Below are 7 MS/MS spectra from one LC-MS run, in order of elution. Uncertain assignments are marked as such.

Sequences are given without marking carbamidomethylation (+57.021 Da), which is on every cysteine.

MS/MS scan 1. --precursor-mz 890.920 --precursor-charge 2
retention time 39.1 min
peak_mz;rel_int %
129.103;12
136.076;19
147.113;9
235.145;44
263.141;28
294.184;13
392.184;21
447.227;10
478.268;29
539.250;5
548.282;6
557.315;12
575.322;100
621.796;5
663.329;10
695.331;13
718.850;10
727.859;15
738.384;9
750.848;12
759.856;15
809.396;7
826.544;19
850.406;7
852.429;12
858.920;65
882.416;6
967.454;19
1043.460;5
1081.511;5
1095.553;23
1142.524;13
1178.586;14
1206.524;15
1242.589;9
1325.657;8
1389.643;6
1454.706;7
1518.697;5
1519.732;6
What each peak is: y1 +K (147.113); y2 +F (294.184); y4 +PS (478.268); y5 +P (575.322); y6 +Y (738.384); y7 +N (852.429); y8 +D (967.454); y9 +K (1095.553); y9(2+) (548.282); y10 +M[+15.9949] (1242.589); y10(2+) (621.796); y11 +F (1389.643); y11(2+) (695.331); y12 +E (1518.697); y12(2+) (759.856); y13(2+) +V (809.396); b2 +YV (263.141); b3 +E (392.184); b4 +F (539.250); b8 (1043.460); b9 +Y (1206.524); y1-H2O (129.103); y5-H2O (557.315); y10-CH4SO (1178.586); y11-CH4SO (1325.657); y11-CH4SO(2+) (663.329); y12-CH4SO (1454.706); y12-CH4SO(2+) (727.859); y12-H2O(2+) (750.848); b9-CH4SO (1142.524); a2 (235.145); parent-CH4SO(2+) (858.920); parent-NH3(2+) (882.416); imm(Y) (136.076)
Putative IDs:
1. YVEFM[+15.9949]KDNYPPSFK (very strong)

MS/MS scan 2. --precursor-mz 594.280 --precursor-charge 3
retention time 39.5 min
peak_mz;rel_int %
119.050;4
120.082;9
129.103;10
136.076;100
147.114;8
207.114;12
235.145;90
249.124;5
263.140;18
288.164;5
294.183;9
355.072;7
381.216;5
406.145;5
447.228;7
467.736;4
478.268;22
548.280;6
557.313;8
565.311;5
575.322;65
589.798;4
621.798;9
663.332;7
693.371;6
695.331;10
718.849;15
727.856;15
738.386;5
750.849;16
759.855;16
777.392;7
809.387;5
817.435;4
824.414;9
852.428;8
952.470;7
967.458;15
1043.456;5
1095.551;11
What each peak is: y1 +K (147.114); y2 +F (294.183); y3 +S (381.216); y4 +P (478.268); y5 +P (575.322); y5(2+) (288.164); y6 +Y (738.386); y7 +N (852.428); y8 +D (967.458); y9 +K (1095.551); y9(2+) (548.280); y10(2+) +M[+15.9949] (621.798); y11(2+) +F (695.331); y12(2+) +E (759.855); y13(2+) +V (809.387); b2 +YV (263.140); b8 (1043.456); y1-H2O (129.103); y5-H2O (557.313); y10-CH4SO(2+) (589.798); y11-CH4SO(2+) (663.332); y12-CH4SO(2+) (727.856); y12-H2O(2+) (750.849); y13-CH4SO(2+) (777.392); a2 (235.145); imm(F) (120.082); imm(Y) (136.076)
Putative IDs:
1. YVEFM[+15.9949]KDNYPPSFK (strong)

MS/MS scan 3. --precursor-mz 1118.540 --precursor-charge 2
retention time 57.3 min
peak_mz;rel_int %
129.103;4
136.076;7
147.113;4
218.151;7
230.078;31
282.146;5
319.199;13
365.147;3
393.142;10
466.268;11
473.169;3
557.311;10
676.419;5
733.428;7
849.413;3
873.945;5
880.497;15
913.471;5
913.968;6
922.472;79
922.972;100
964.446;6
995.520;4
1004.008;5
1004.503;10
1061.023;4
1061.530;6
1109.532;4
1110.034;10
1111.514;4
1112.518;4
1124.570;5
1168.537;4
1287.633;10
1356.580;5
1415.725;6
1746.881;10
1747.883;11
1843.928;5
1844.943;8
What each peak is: y1 +K (147.113); y2 +A (218.151); y3 +T (319.199); y4 +F (466.268); y7 +GPL (733.428); y8 +F (880.497); y9 +D (995.520); y10 +E (1124.570); y11 +Y (1287.633); y12 +K (1415.725); y15 +PSF (1746.881); y15(2+) (873.945); y16 +P (1843.928); y16(2+) (922.472); y17(2+) +Y (1004.008); y18(2+) +N (1061.023); b2 +DN (230.078); b3 +Y (393.142); b9 (1112.518); b11 +ED (1356.580); y1-H2O (129.103); y16-H2O(2+) (913.471); b4-NH3 (473.169); a3 (365.147); parent-H2O(2+) (1109.532); parent-NH3(2+) (1110.034); internal PPS (282.146); internal PPSFK (557.311); imm(Y) (136.076); y16-H2O(2+)+i (913.968); y16(2+)+i (922.972); y17(2+)+i (1004.503); y18(2+)+i (1061.530); y15+i (1747.883); y16+i (1844.943)
Putative IDs:
1. DNYPPSFKYEDFGPLFTAK (very strong)

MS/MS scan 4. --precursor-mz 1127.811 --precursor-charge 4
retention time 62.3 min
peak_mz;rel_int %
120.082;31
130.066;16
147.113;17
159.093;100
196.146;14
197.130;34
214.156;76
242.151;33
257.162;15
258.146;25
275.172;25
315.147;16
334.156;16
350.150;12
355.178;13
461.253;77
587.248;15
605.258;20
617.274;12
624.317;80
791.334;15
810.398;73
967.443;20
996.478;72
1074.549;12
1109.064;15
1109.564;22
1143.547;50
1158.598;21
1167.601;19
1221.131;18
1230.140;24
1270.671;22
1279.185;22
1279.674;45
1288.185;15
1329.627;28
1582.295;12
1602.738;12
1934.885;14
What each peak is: y1 +K (147.113); y2 +Q (275.172); y3 +W (461.253); y4 +Y (624.317); y5 +W (810.398); y6 +W (996.478); y7 +F (1143.547); y8 +W (1329.627); y11 +GSE (1602.738); y14(2+) +PSF (967.443); b2 +QL (242.151); b22(2+) (1288.185); y2-H2O (257.162); y2-NH3 (258.146); b10-H2O (1167.601); a2 (214.156); internal VP (197.130); internal WQ (315.147); internal WF (334.156); internal WY (350.150); internal PAW (355.178); internal PSFGSE (605.258); internal PAWFD (617.274); imm(F) (120.082); imm(W) (159.093)
Putative IDs:
1. QLPAWFDQAKFGIFIHWGVFSVPSFGSEWFWWYWQK (strong)

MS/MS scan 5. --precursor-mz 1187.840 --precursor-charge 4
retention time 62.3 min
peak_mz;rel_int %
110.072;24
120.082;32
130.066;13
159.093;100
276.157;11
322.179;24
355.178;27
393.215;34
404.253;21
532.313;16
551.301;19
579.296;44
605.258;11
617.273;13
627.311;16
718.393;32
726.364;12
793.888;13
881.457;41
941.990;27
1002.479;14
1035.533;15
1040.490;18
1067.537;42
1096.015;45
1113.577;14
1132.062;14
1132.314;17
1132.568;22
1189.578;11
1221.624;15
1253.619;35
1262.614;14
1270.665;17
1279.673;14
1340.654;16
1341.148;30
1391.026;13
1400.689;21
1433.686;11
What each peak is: y2 +EK (276.157); y3 +K (404.253); y4 +Q (532.313); y5 +W (718.393); y6 +Y (881.457); y7 +W (1067.537); y8 +W (1253.619); y8(2+) (627.311); y9 +F (1400.689); y10(2+) +W (793.888); y16(2+) (1096.015); y21(2+) (1340.654); y22(2+) +W (1433.686); b3 +[-17.0265]-QLP (322.179); b4 +A (393.215); b5 +W (579.296); b6 +F (726.364); b9 +DQA (1040.490); b16(2+) (941.990); b22(2+) (1279.673); b21-NH3(2+) (1221.624); b22-H2O(2+) (1270.665); a5 (551.301); internal PAW (355.178); internal PSFGSE (605.258); internal PAWFD (617.273); imm(H) (110.072); imm(F) (120.082); imm(W) (159.093); y21(2+)+i (1341.148)
Putative IDs:
1. [-17.0265]-QLPAWFDQAKFGIFIHWGVFSVPSFGSEWFWWYWQKEK (strong)

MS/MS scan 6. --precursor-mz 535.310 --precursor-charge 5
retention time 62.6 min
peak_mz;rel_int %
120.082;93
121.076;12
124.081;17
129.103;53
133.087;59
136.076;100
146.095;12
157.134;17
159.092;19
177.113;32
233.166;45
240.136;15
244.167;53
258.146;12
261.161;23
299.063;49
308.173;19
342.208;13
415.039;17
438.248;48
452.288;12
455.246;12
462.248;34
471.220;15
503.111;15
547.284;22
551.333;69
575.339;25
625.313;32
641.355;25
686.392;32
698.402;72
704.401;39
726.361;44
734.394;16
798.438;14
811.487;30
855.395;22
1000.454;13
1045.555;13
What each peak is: y2 +PK (244.167); y4 +GH (438.248); y5 +L (551.333); y6 +F (698.402); y7 +L (811.487); y12(2+) (641.355); y13(2+) +W (734.394); y14(2+) +K (798.438); b2 +EK (258.146); b6 (704.401); y1-H2O (129.103); b2-H2O (240.136); b3-H2O(2+) (177.113); b4-H2O (452.288); b6-H2O (686.392); internal IF-CO (233.166); internal IF (261.161); internal LGH (308.173); internal FLGH (455.246); internal PTSGQ (471.220); internal FLKW (575.339); imm(F) (120.082); imm(Y) (136.076); imm(W) (159.092)
Putative IDs:
1. EKLVYAIFLKWPTSGQLFLGHPK (strong)

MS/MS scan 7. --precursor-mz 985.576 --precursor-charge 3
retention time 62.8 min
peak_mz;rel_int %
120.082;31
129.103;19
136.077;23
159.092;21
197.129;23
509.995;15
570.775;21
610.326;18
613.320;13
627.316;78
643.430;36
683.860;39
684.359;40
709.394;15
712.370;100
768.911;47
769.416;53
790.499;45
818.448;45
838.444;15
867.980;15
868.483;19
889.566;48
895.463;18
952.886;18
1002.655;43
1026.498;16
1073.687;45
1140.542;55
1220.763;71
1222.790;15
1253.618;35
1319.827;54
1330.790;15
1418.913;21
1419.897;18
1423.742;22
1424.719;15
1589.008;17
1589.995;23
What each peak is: y6 (643.430); y7 +F (790.499); y8 +V (889.566); y9 +I (1002.655); y10 +A (1073.687); y11 +F (1220.763); y12 +V (1319.827); y13 +V (1418.913); y15 +GL (1589.008); b2 +PV (197.129); b6 (610.326); b7 +V (709.394); b8 +E (838.444); b9 +G (895.463); b10 +M (1026.498); b11 +N (1140.542); b12 +I (1253.618); b14 +LG (1423.742); y1-H2O (129.103); imm(F) (120.082)
Putative IDs:
1. PVVGQEVEGMNILGLVVFAIVFGVALRK (moderate)

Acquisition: The sample was taken from Homo sapiens. Digestion enzyme: trypsin. For these spectra the fragmentation method was HCD.